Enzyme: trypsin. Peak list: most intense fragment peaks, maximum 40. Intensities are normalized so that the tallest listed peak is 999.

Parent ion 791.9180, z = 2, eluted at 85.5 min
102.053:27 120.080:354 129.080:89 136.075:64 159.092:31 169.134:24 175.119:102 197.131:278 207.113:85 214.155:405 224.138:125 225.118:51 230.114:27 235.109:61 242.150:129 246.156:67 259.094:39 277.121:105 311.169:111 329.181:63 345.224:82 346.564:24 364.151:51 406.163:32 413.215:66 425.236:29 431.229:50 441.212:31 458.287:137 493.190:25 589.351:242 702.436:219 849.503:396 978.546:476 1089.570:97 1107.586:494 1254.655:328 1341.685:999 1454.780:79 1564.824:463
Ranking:
- QLSFEEFIMLVAR [0.99]
Chemical formula: C73H115N17O20S | Precursor mass error: -0.7 ppm | Order taken from the database: M9-L10
Marked peaks: immonium F (120.080), y1 (175.119), internal SF-CO (207.113), a2 (214.155), b2-H2O (224.138), internal SF (235.109), b2 (242.150), y2 (246.156), internal EE (259.094), internal FE (277.121), b3-H2O (311.169), b3 (329.181), y3 (345.224), internal SFE (364.151), internal FEE (406.163), internal SFEE (493.190), y5 (589.351), y6 (702.436), y7 (849.503), y8 (978.546), y9-H2O (1089.570), y9 (1107.586), y10 (1254.655), y11 (1341.685), y12 (1454.780)